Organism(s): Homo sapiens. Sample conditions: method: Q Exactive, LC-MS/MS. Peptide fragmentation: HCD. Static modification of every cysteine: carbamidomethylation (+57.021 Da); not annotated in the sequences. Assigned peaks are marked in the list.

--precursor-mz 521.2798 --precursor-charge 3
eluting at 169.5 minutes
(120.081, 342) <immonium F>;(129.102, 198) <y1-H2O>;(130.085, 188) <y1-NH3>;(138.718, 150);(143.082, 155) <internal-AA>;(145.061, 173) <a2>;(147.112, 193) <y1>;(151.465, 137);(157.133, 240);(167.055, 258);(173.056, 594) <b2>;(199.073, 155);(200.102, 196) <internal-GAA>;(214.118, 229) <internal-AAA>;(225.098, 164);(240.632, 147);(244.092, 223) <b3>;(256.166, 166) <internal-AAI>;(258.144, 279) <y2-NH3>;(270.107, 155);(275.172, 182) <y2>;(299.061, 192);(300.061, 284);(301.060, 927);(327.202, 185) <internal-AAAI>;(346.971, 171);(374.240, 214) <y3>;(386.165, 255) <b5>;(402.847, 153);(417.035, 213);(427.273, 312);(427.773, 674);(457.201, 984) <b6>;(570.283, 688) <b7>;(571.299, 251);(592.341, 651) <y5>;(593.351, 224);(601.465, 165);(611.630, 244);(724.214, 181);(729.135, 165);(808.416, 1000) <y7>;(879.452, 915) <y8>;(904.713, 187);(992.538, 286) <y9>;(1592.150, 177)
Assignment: DGAAAAILASEAFVQK
Certainty: 0.99
Modified residues: none
Molecular formula: C69H112N18O23
Calculated mass: 1560.8148 Da
Matched intensity: 58%
Protein match: Sterol carrier protein 2 (SCP2, P22307)
Residues whose order the peaks leave open: D1-G2, S10-E11, A12-F13